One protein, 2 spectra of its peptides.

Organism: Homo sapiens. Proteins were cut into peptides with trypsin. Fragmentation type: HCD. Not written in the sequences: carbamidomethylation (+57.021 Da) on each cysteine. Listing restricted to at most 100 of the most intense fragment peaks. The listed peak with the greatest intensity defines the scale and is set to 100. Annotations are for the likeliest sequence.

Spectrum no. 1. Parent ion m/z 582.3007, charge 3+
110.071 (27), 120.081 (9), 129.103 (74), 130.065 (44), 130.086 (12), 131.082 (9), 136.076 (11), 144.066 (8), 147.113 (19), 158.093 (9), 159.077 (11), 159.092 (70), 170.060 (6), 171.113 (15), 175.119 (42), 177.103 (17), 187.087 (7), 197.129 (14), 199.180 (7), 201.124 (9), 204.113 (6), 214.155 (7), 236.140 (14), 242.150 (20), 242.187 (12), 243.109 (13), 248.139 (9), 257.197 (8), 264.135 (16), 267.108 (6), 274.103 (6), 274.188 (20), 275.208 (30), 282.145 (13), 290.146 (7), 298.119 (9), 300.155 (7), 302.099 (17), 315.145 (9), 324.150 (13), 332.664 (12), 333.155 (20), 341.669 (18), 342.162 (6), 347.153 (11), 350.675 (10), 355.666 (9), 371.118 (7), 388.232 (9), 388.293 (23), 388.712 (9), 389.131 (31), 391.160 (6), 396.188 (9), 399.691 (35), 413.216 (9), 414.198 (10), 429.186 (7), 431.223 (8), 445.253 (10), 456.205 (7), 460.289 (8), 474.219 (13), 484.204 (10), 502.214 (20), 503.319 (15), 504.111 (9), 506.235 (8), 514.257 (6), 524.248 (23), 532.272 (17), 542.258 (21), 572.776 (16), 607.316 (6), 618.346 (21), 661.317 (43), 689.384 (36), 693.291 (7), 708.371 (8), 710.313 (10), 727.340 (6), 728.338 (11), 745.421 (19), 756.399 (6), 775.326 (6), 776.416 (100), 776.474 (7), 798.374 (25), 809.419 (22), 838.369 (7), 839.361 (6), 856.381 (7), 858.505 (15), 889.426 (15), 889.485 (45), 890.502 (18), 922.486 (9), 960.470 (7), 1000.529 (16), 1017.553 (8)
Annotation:
* 147.113 = y1 +K
* 275.208 = y2 +K
* 388.293 = y3 +L
* 503.319 = y4 +D
* 618.346 = y5 +D
* 689.384 = y6 +A
* 776.416 = y7 +S
* 388.712 = y7++
* 445.253 = y8++ +L
* 1017.553 = y9 +Q
* 300.155 = b2 +[Acetyl]-EK
* 414.198 = b3 +N
* 542.258 = b4 +Q
* 728.338 = b5 +W
* 129.103 = y1-H2O
* 130.086 = y1-NH3
* 257.197 = y2-H2O
* 1000.529 = y9-NH3
* 282.145 = b2-H2O
* 396.188 = b3-H2O
* 524.248 = b4-H2O
* 355.666 = b5-H2O++
* 839.361 = b6-NH3
* 727.340 = b12-NH3++
* 144.066 = a1
* 274.103 = internal SAD
* 302.099 = internal ADD
* 389.131 = internal SADD
* 429.186 = internal NQW
* 159.092 = Imm-W
Leading candidate: [Acetyl]-EKNQWQLSADDLKK, 99%

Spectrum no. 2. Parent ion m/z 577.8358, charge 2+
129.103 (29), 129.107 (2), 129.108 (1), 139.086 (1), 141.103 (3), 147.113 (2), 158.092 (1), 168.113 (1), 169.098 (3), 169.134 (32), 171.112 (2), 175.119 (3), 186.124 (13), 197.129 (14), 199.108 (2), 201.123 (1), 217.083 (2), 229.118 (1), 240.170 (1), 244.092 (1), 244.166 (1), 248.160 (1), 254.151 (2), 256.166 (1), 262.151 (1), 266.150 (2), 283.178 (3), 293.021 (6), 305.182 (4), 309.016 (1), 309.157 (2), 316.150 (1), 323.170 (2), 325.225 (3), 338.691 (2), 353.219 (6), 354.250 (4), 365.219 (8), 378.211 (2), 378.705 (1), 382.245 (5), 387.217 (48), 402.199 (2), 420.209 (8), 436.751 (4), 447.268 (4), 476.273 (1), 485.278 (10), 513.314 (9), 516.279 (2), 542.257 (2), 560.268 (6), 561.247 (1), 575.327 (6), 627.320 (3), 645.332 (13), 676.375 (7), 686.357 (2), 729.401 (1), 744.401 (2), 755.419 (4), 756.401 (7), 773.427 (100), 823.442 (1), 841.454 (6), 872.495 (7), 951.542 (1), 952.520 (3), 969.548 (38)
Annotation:
* 147.113 = y1 +K
* 447.268 = y4 +GSR
* 575.327 = y5 +Q
* 676.375 = y6 +T
* 338.691 = y6++
* 773.427 = y7 +P
* 387.217 = y7++
* 872.495 = y8 +V
* 436.751 = y8++
* 969.548 = y9 +P
* 485.278 = y9++
* 186.124 = b2 +GK
* 283.178 = b3 +P
* 382.245 = b4 +V
* 129.103 = y1-H2O
* 755.419 = y7-H2O
* 756.401 = y7-NH3
* 378.211 = y7-H2O++
* 378.705 = y7-NH3++
* 951.542 = y9-H2O
* 952.520 = y9-NH3
* 476.273 = y9-H2O++
* 168.113 = b2-H2O
* 169.098 = b2-NH3
* 266.150 = b3-NH3
* 365.219 = b4-NH3
* 354.250 = a4
* 169.134 = internal PV-CO
* 171.112 = internal PT-CO
* 197.129 = internal PV
* 199.108 = internal PT
* 325.225 = internal KPV
* 627.320 = internal PTQGSR
Leading candidate: GKPVPTQGSRK, 99%

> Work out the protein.
2',3'-cyclic-nucleotide 3'-phosphodiesterase (CNP, P09543).

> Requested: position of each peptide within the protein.
EKNQWQLSADDLKK (163-176), GKPVPTQGSRK (401-411).

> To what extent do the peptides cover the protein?
25 of 421 residues; coverage 6%.